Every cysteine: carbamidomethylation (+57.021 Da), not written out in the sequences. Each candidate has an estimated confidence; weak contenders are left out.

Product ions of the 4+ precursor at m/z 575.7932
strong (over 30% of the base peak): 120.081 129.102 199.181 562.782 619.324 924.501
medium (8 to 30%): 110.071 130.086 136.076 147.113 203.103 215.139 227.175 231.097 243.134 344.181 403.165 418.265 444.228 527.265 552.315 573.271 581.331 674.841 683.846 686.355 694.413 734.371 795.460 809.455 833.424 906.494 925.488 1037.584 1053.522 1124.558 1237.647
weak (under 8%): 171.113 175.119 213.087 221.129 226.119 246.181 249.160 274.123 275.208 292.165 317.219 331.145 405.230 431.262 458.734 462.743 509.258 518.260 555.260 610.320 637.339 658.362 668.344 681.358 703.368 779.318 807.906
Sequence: [Acetyl]-KCLELFTELAEDKENYKK
Estimated probability: 0.99
Modifications: acetylation on the N-terminus; Precursor mass error: +1.3 ppm; Explained intensity: 70%; Cleavages seen: 16 of 17; Neutral mass: 2299.144 Da
What each peak is: 120.08 -> imm(F); 129.10 -> y1-18; 130.09 -> y1-17; 136.08 -> imm(Y); 147.11 -> y1; 171.11 -> b1; 203.10 -> internal TE-28; 213.09 -> internal TE-18; 215.14 -> internal LE-28; 231.10 -> internal TE; 243.13 -> internal LE; 274.12 -> internal CL; 275.21 -> y2; 292.17 -> internal YK; 331.15 -> b2; 344.18 -> internal TEL; 403.17 -> internal CLE; 405.23 -> y6^2; 444.23 -> b3; 458.73 -> b7-18^2; 462.74 -> y7^2; 518.26 -> y8-18^2; 527.27 -> y8^2; 552.32 -> y4; 555.26 -> b4-18; 562.78 -> y9^2; 573.27 -> b4; 610.32 -> y10-18^2; 619.32 -> y10^2; 658.36 -> a5; 668.34 -> b5-18; 674.84 -> y11-18^2; 681.36 -> y5; 683.85 -> y11^2; 686.36 -> b5; 734.37 -> y12^2; 807.91 -> y13^2; 809.46 -> y6; 833.42 -> b6; 1053.52 -> y8; 1124.56 -> y9; 1237.65 -> y10

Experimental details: The biological source of the sample is Homo sapiens. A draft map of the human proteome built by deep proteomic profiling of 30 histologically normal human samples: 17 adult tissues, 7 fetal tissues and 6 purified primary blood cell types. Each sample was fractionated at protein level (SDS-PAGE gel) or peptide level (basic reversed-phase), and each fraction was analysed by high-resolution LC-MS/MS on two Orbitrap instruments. The sample: clinical group: histologically normal; time: adult; material: testis; extract: SDS-PAGE gel protein fractionation; method: gel fractionation, LTQ Orbitrap Elite; fraction: 09. Proteolysis: trypsin. MS/MS fragmentation: HCD.